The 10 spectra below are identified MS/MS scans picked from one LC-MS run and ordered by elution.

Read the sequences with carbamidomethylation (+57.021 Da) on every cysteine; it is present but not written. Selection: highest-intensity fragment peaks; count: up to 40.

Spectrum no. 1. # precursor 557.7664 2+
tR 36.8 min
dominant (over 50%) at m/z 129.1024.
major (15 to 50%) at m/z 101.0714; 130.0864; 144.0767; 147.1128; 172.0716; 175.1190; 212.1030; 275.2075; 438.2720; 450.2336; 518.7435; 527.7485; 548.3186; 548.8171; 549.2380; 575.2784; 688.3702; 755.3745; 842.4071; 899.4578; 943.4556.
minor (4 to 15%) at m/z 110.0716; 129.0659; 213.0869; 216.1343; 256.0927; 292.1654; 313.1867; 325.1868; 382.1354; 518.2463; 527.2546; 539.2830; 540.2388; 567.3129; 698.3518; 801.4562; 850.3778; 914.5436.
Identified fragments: 147.1128 y_1 +K | 275.2075 y_2 +K | 438.2720 y_3 +Y | 567.3129 y_4 +E | 698.3518 y_5 +M | 755.3745 y_6 +G | 842.4071 y_7 +S | 943.4556 y_8 +T | 172.0716 b_1 +[Carbamyl]-Q | 129.1024 y_1-H2O | 130.0864 y_1-NH3 | 256.0927 b_2-NH3 | 144.0767 a_1 | 101.0714 immonium Q
Best candidate: [Carbamyl]-QTSGMEYKK (prob. 99%)
Modifications: carbamylation on the N-terminus | Neutral mass: 1113.518 Da | Order not shown by the fragments: none

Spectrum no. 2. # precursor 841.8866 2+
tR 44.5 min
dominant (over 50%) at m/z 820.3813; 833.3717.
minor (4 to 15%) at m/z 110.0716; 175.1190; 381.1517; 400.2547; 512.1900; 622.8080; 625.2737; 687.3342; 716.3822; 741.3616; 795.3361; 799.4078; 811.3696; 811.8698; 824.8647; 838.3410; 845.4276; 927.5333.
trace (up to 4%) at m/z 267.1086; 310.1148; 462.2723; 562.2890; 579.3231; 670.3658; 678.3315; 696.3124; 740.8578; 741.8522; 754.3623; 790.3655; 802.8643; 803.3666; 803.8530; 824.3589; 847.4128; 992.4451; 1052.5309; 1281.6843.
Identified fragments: 175.1190 y_1 +R | 579.3231 y_5 | 716.3822 y_6 +H | 845.4276 y_7 +E | 622.8080 y_10(2+) +RQD | 687.3342 y_11(2+) +E | 310.1148 b_2 +[Carbamyl]-HE | 838.3410 b_6 | 678.3315 y_11-H2O(2+) | 833.3717 p-NH3(2+) | 110.0716 immonium H
Best candidate: [Carbamyl]-HEERQDEHGFISR (prob. 99%)
Modifications: carbamylation on the N-terminus | Neutral mass: 1681.759 Da | Order not shown by the fragments: H1-E2, R4-D6, G9-S12

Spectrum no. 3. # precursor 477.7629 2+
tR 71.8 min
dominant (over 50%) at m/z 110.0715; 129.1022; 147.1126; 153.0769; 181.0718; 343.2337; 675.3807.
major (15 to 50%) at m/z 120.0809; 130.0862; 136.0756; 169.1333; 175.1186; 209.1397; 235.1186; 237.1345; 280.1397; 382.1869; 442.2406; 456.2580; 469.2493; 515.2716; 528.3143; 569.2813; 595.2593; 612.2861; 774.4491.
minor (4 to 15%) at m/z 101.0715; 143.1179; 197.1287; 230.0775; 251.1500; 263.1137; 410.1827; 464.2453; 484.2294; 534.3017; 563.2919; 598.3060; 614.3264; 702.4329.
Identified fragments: 147.1126 y_1 +K | 343.2337 y_3 +PV | 528.3143 y_5 +GQ | 675.3807 y_6 +F | 774.4491 y_7 +V | 181.0718 b_1 +[Carbamyl]-H | 280.1397 b_2 +V | 484.2294 b_4 +FG | 612.2861 b_5 +Q | 129.1022 y_1-H2O | 130.0862 y_1-NH3 | 595.2593 b_5-NH3 | 153.0769 a_1 | 469.2493 p-NH3(2+) | 169.1333 PV-CO internal | 197.1287 PV internal | 101.0715 immonium Q | 110.0715 immonium H | 120.0809 immonium F
Best candidate: [Carbamyl]-HVFGQPVK (prob. 99%)
Modifications: carbamylation on the N-terminus | Neutral mass: 953.511 Da | Order not shown by the fragments: P6-V7

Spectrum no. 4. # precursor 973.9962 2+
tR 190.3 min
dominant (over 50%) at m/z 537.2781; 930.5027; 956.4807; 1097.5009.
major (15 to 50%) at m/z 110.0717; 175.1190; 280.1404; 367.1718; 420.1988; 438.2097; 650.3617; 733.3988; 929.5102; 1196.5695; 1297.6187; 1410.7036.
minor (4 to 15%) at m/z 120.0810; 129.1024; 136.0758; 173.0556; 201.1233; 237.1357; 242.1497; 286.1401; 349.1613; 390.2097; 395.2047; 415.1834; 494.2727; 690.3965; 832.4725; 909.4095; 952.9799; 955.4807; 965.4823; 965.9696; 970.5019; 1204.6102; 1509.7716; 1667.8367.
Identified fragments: 175.1190 y_1 +R | 390.2097 y_3 +SQ | 1097.5009 y_9 | 1196.5695 y_10 +V | 1297.6187 y_11 +T | 1410.7036 y_12 +I | 1509.7716 y_13 +V | 1667.8367 y_15 +SA | 280.1404 b_2 +[Carbamyl]-VH | 367.1718 b_3 +S | 438.2097 b_4 +A | 537.2781 b_5 +V | 650.3617 b_6 +I | 349.1613 b_3-H2O | 420.1988 b_4-H2O | 733.3988 b_7-H2O | 832.4725 b_8-H2O | 965.4823 p-NH3(2+) | 201.1233 TV internal | 395.2047 HSAV internal | 110.0717 immonium H | 120.0810 immonium F | 136.0758 immonium Y
Best candidate: [Carbamyl]-VHSAVITVPAYFNDSQR (prob. 99%)
Modifications: carbamylation on the N-terminus | Neutral mass: 1945.978 Da | Order not shown by the fragments: V1-H2, P9-D14, S15-Q16

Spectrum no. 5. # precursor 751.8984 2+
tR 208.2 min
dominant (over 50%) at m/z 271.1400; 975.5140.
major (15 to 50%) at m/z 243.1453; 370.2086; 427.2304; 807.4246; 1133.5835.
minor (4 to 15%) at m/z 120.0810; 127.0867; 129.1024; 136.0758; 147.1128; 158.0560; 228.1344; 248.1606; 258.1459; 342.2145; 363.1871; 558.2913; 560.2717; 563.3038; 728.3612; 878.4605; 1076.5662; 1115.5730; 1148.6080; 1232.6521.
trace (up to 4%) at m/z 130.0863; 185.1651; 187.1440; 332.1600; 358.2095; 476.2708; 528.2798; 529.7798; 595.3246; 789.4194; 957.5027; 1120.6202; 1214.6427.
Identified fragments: 147.1128 y_1 +K | 248.1606 y_2 +T | 363.1871 y_3 +D | 476.2708 y_4 +I | 563.3038 y_5 +S | 807.4246 y_7 +PF | 878.4605 y_8 +A | 975.5140 y_9 +P | 1076.5662 y_10 +T | 1133.5835 y_11 +G | 1232.6521 y_12 +V | 158.0560 b_2 +[Carbamyl]-GG | 271.1400 b_3 +L | 370.2086 b_4 +V | 427.2304 b_5 +G | 528.2798 b_6 +T | 129.1024 y_1-H2O | 130.0863 y_1-NH3 | 789.4194 y_7-H2O | 957.5027 y_9-H2O | 529.7798 y_10-H2O(2+) | 1115.5730 y_11-H2O | 558.2913 y_11-H2O(2+) | 1214.6427 y_12-H2O | 243.1453 a_3 | 342.2145 a_4 | 258.1459 VGT internal | 332.1600 PFS internal | 560.2717 PFSID internal | 120.0810 immonium F
Best candidate: [Carbamyl]-GGLVGTPAPFSIDTK (prob. 99%)
Modifications: carbamylation on the N-terminus | Neutral mass: 1501.782 Da | Order not shown by the fragments: G1-G2, P9-F10

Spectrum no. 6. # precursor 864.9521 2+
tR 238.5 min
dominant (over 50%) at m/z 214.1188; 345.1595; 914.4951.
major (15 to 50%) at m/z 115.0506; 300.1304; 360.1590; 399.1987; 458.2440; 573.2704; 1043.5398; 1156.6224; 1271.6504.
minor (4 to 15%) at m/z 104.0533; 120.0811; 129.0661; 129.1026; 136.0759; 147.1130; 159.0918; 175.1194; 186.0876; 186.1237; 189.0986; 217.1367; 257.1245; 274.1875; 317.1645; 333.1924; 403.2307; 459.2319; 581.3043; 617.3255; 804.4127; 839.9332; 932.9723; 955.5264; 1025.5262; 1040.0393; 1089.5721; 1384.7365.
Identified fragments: 175.1194 y_1 +R | 274.1875 y_2 +V | 403.2307 y_3 +E | 617.3255 y_5 +VD | 914.4951 y_8 +PTV | 1043.5398 y_9 +E | 1156.6224 y_10 +L | 1271.6504 y_11 +D | 1384.7365 y_12 +I | 115.0506 b_1 +[Carbamyl]-A | 214.1188 b_2 +V | 345.1595 b_3 +M | 458.2440 b_4 +I | 573.2704 b_5 +D | 1025.5262 y_9-H2O | 186.1237 a_2 | 317.1645 a_3 | 360.1590 MID internal | 104.0533 immonium M
Best candidate: [Carbamyl]-AVMIDLEPTVVDEVR (prob. 99%)
Modifications: carbamylation on the N-terminus | Neutral mass: 1727.890 Da | Order not shown by the fragments: P8-V10, V11-D12

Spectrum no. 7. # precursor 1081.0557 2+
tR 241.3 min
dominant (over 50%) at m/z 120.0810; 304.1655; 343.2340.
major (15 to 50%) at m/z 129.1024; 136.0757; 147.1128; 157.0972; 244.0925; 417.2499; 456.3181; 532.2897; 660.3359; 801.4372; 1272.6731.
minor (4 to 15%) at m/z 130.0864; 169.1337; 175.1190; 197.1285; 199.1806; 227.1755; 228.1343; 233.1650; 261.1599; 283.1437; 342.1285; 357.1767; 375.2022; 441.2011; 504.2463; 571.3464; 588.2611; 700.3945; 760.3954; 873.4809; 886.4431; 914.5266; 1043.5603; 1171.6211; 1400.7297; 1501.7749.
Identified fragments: 147.1128 y_1 +K | 343.2340 y_3 +PV | 456.3181 y_4 +I | 571.3464 y_5 +D | 700.3945 y_6 +E | 801.4372 y_7 +T | 914.5266 y_8 +I | 1043.5603 y_9 +E | 1171.6211 y_10 +Q | 1272.6731 y_11 +T | 1400.7297 y_12 +Q | 1501.7749 y_13 +T | 157.0972 b_1 +[Carbamyl]-L | 304.1655 b_2 +F | 417.2499 b_3 +L | 660.3359 b_5 +NE | 130.0864 y_1-NH3 | 129.1024 a_1 | 169.1337 PV-CO internal | 197.1285 PV internal | 228.1343 LN internal | 233.1650 FL-CO internal | 244.0925 NE internal | 261.1599 FL internal | 357.1767 LNE internal | 375.2022 FLN internal | 504.2463 FLNE internal | 120.0810 immonium F
Best candidate: [Carbamyl]-LFLNETQTQEITEDIPVK (prob. 99%)
Modifications: carbamylation on the N-terminus | Neutral mass: 2160.097 Da | Order not shown by the fragments: N4-E5, P16-V17

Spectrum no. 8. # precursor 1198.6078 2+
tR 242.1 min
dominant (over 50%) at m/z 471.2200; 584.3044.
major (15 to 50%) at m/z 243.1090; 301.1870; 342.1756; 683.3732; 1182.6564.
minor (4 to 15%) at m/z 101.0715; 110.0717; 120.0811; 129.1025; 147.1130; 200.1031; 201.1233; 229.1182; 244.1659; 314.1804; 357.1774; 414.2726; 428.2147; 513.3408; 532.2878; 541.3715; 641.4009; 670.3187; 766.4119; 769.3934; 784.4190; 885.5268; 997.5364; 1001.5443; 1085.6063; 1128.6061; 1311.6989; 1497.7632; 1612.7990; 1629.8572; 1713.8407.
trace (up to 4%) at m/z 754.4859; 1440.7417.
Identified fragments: 147.1130 y_1 +K | 244.1659 y_2 +P | 301.1870 y_3 +G | 414.2726 y_4 +L | 513.3408 y_5 +V | 641.4009 y_6 +Q | 754.4859 y_7 +I | 885.5268 y_8 +M | 1085.6063 y_10 +AE | 1182.6564 y_11 +P | 1311.6989 y_12 +E | 1440.7417 y_13 +E | 1497.7632 y_14 +G | 1612.7990 y_15 +D | 1713.8407 y_16 +T | 243.1090 b_2 +[Carbamyl]-AQ | 342.1756 b_3 +V | 471.2200 b_4 +E | 584.3044 b_5 +I | 683.3732 b_6 +V | 784.4190 b_7 +T | 129.1025 y_1-H2O | 997.5364 y_9-NH3 | 766.4119 b_7-H2O | 314.1804 a_3 | 201.1233 VT internal | 229.1182 VE internal | 357.1774 QVE internal | 670.3187 PAEMIQ internal | 101.0715 immonium Q
Best candidate: [Carbamyl]-AQVEIVTDGEEPAEMIQVLGPK (prob. 99%)
Modifications: carbamylation on the N-terminus | Neutral mass: 2395.201 Da | Order not shown by the fragments: A1-Q2, A13-E14

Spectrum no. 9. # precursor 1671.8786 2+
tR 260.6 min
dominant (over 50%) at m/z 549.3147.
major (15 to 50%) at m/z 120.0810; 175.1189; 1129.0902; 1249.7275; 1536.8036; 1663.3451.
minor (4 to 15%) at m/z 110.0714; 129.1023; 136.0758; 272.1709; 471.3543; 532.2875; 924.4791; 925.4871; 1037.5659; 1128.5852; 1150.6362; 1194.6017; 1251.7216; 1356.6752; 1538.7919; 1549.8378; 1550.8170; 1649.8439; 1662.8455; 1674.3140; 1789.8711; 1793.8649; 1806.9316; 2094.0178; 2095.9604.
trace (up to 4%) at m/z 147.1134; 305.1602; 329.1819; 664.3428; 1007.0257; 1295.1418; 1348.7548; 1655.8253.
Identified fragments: 175.1189 y_1 +R | 549.3147 y_4 +NIF | 664.3428 y_5 +D | 1037.5659 y_8 +LFI | 1249.7275 y_10 +VL | 1549.8378 y_13 +GQD | 1806.9316 y_15 +QE | 1194.6017 y_19(2+) | 1536.8036 b_14 | 2094.0178 b_19 | 305.1602 y_2-NH3 | 532.2875 y_4-NH3 | 1663.3451 p-NH3(2+) | 120.0810 immonium F | 136.0758 immonium Y
Best candidate: VALTGLTVAEYFRDQEGQDVLLFIDNIFR (prob. 90%)
Modifications: none | Neutral mass: 3341.743 Da | Order not shown by the fragments: V1-E10, Y11-D14, Q15-E16, G17-D19, V20-L21, L22-I24, N26-F28

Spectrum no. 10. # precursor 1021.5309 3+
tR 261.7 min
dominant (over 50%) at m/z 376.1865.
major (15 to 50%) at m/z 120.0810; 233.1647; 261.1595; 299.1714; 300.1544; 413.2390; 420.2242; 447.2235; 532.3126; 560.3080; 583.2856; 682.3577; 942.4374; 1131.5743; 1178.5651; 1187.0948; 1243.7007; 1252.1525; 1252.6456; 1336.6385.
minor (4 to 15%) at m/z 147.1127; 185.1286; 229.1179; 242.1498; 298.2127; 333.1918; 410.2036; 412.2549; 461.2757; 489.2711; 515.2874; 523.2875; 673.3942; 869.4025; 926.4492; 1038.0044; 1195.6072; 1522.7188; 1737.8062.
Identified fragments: 147.1127 y_1 +K | 333.1918 y_2 +W | 420.2242 y_3 +S | 583.2856 y_4 +Y | 682.3577 y_5 +V | 942.4374 y_7 +ME | 1178.5651 y_9 +HV | 1336.6385 y_11 +SA | 1522.7188 y_12 +W | 1737.8062 y_14 +SQ | 869.4025 y_14(2+) | 1131.5743 y_19(2+) | 1195.6072 y_20(2+) +Q | 1252.1525 y_21(2+) +L | 261.1595 b_2 +LF | 376.1865 b_3 +D | 489.2711 b_4 +L | 560.3080 b_5 +A | 673.3942 b_6 +L | 1038.0044 y_17-NH3(2+) | 1187.0948 y_20-NH3(2+) | 233.1647 a_2 | 461.2757 a_4 | 532.3126 a_5 | 185.1286 LA internal | 229.1179 DL internal | 242.1498 LQ internal | 298.2127 LAL internal | 299.1714 LQG internal | 300.1544 DLA internal | 412.2549 LQGL internal | 413.2390 DLAL internal | 447.2235 FDLA internal | 120.0810 immonium F | 1252.6456 y_21(2+) iso1
Best candidate: LFDLALQGLQLLSQWSAHVMEVYSWK (prob. 99%)
Modifications: none | Neutral mass: 3061.571 Da | Order not shown by the fragments: L1-F2, G8-L12, S13-Q14, S16-A17, H18-V19, M20-E21

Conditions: Species: Homo sapiens. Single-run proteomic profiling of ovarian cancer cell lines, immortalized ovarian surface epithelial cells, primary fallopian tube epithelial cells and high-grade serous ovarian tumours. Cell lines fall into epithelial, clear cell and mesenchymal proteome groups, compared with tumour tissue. Sample conditions: material: cell line; strain: SNU119. Proteins were subjected to digestion with trypsin. Which fragmentation method? HCD.